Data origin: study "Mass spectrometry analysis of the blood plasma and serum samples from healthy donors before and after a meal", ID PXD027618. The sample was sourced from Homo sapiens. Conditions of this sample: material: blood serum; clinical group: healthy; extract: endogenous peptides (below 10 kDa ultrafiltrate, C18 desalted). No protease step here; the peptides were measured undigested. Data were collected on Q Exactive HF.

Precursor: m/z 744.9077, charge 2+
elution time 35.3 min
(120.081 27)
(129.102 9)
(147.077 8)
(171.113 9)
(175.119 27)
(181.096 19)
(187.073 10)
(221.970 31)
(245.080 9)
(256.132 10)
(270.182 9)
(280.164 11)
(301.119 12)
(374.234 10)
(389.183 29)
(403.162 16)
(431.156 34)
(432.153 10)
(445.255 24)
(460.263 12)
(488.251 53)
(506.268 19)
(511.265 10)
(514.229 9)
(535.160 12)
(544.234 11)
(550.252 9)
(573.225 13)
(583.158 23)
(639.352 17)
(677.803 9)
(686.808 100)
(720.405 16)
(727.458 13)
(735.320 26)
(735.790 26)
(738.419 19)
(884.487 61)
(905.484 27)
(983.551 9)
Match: [-17.0265]-QPPTVVPGGDLAKVQ - highly likely, 90%
Modifications: cyclisation to pyroglutamate on the N-terminus; Elemental formula: C67H109N17O21; Theoretical neutral mass: 1487.7984 Da; Precursor error: +1.6 ppm; Matched intensity: 26%; Measured neutral mass: 1487.801 Da; Stretches of unproven order: Q1-V5, P7-A12, K13-V14
Fragment matches: 147.077 -> y1 | 181.096 -> a2 | 374.234 -> y3 | 389.183 -> b4-H2O | 488.251 -> b5-H2O | 506.268 -> b5 | 884.487 -> y9 | 983.551 -> y10